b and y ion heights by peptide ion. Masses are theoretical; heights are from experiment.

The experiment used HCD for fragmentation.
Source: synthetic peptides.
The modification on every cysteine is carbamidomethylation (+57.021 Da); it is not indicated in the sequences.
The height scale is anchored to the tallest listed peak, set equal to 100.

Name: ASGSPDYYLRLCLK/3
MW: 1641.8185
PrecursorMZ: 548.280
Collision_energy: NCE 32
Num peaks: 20
147.113 9 y1
159.076 21 b2
216.098 2 b3
260.197 6 y2
303.130 4 b4
420.228 4 y3
483.284 2 y7++
533.312 3 y4
564.815 26 y8++
622.329 11 y9++
670.855 100 y10++
689.413 6 y5
714.371 15 y11++
742.882 37 y12++
786.398 18 y13++
802.497 7 y6
965.560 9 y7
1128.623 7 y8
1243.650 6 y9
1340.703 3 y10

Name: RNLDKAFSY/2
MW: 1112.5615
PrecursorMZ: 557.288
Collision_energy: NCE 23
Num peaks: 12
182.081 15 y1
269.113 73 y2
349.701 7 b6++
416.182 20 y3
423.235 100 b7++
466.751 85 b8++
487.219 4 y4
499.262 29 b4
615.314 16 y5
627.357 30 b5
698.394 48 b6
845.463 61 b7

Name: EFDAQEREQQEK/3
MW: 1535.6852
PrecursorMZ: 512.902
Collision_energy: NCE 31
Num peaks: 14
147.113 9 y1
276.155 4 y2
277.118 1 b2
404.214 2 y3
409.212 6 y6++
473.733 25 y7++
532.273 2 y4
537.762 36 y8++
573.281 63 y9++
630.794 100 y10++
661.315 2 y5
704.329 8 y11++
817.416 2 y6
946.459 3 y7

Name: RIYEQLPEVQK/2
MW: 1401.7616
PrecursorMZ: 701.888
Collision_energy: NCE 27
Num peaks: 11
147.113 29 y1
275.171 36 y2
374.240 21 y3
515.272 7 b8++
562.298 7 b4
600.335 50 y5
690.357 21 b5
803.441 100 b6
1029.536 71 b8
1128.605 64 b9
1256.663 36 b10

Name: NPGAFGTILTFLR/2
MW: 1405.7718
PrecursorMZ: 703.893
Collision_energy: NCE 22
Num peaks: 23
175.119 5 y1
212.103 13 b2
269.124 11 b3
288.203 3 y2
340.162 32 b4
435.271 8 y3
487.230 22 b5
534.316 2 y9++
536.319 18 y4
544.251 7 b6
598.345 8 y11++
645.299 4 b7
646.872 100 y12++
649.403 24 y5
758.383 8 b8
762.487 15 y6
863.535 11 y7
871.467 7 b9
920.556 54 y8
972.515 4 b10
1067.625 62 y9
1138.662 14 y10
1195.683 14 y11

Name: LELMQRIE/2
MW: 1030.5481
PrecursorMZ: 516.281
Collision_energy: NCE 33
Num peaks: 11
148.060 2 y1
243.134 54 b2
338.676 2 y5++
356.218 7 b3
386.213 1 b6++
417.246 8 y3
545.304 32 y4
676.345 53 y5
771.418 7 b6
789.429 100 y6
918.471 27 y7

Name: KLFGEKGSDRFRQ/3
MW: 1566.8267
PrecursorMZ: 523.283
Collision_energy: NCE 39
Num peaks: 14
147.076 9 y1
242.186 6 b2
303.178 2 y2
303.677 7 y4++
389.255 2 b3
450.246 4 y3
497.265 22 y8++
561.786 6 y9++
590.297 37 y10++
606.347 8 y4
663.831 100 y11++
720.373 61 y12++
721.374 11 y5
865.427 1 y7

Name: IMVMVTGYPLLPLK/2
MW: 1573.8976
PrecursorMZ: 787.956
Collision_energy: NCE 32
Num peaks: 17
147.113 12 y1
245.132 99 b2
260.197 5 y2
344.200 73 b3
357.250 100 y3
470.334 15 y4
475.241 15 b4
574.309 3 b5
675.357 1 b6
680.471 58 y6
843.534 12 y7
895.442 1 b8
900.555 42 y8
1001.603 79 y9
1100.671 42 y10
1231.712 36 y11
1330.780 17 y12

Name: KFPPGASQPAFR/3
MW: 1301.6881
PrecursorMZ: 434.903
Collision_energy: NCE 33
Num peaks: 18
175.119 15 y1
245.642 15 y4++
276.171 4 b2
299.671 1 b6++
322.187 7 y2
343.187 1 b7++
373.223 3 b3
393.224 14 y3
465.743 2 y9++
490.277 100 y4
514.270 2 y10++
527.298 16 b5
598.335 12 b6
618.336 4 y5
685.367 4 b7
705.368 3 y6
813.425 2 b8
833.426 1 y8

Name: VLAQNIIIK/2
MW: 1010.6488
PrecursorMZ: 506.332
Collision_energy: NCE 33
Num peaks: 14
147.113 17 y1
213.160 34 b2
260.197 10 y2
284.197 2 b3
364.737 2 y6++
373.281 12 y3
400.255 3 y7++
412.255 2 b4
456.797 2 y8++
486.365 5 y4
600.408 16 y5
728.466 19 y6
799.504 100 y7
912.588 17 y8